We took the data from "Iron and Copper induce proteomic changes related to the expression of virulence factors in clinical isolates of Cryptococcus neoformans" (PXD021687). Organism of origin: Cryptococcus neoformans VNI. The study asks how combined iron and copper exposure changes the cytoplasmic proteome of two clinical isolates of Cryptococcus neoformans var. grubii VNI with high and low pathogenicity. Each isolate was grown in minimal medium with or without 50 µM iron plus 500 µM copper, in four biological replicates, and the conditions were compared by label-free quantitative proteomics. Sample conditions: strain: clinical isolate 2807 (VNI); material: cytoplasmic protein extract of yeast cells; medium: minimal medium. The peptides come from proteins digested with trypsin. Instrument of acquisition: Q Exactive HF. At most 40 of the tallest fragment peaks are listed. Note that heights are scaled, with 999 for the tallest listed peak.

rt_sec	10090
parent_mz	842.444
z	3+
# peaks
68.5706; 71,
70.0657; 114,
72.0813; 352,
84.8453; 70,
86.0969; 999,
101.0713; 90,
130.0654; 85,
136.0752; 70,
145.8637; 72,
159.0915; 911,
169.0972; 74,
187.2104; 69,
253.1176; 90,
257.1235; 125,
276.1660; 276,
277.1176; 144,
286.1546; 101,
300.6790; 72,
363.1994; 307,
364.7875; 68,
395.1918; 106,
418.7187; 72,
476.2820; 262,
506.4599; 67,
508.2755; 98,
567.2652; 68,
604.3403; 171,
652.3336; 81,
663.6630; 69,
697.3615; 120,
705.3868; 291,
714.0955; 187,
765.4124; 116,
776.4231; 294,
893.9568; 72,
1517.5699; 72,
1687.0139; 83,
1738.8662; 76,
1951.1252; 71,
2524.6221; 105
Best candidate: APPSDALLGC[+57.0215]ILQGAWVATQLSTR [strong]
Calculated monoisotopic mass: 2524.3108 Da
Intensity explained: 69%
Bond coverage: 9 of 23
Organism: Cryptococcus neoformans
Order not fixed by the main ion series: A1-P2, P3-L7, G9-V17, T23-R24
What each peak is: 86.0969 [L/I immonium], 159.0915 [W immonium], 72.0813 [V immonium], 363.1994 [y3], 776.4231 [y7], 705.3868 [y6], 276.1660 [y2], 476.2820 [y4], 604.3403 [y5], 257.1235 [internal QGA], 765.4124 [b8], 70.0657 [P immonium], 286.1546 [internal WV], 101.0713 [Q immonium], 652.3336 [b7], 169.0972 [b2]